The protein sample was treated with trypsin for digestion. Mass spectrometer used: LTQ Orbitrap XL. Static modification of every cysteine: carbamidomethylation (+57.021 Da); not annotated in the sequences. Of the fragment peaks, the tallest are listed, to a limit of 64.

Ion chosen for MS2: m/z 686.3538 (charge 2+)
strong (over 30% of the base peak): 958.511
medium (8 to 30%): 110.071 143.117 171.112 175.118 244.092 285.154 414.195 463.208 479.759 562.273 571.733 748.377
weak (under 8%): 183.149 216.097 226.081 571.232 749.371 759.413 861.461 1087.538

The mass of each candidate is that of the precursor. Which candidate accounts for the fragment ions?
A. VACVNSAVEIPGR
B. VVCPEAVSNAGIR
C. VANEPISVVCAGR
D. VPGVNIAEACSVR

VANEPISVVCAGR, listed as C. b and y ions matched to peaks: 2 for A, 1 for B, 11 for C and 1 for D.

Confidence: 0.99
Matched peaks: 958.511 -> y9+, 748.377 -> y7+, 285.154 -> b3+, 244.092 -> int NE, 479.759 -> y9++, 171.112 -> b2+, 562.273 -> y5+, 143.117 -> a2+, 414.195 -> b4+, 175.118 -> y1+, 463.208 -> y4+, 226.081 -> int NE-H2O, 216.097 -> int NE-CO, 861.461 -> y8+, 1087.538 -> y10+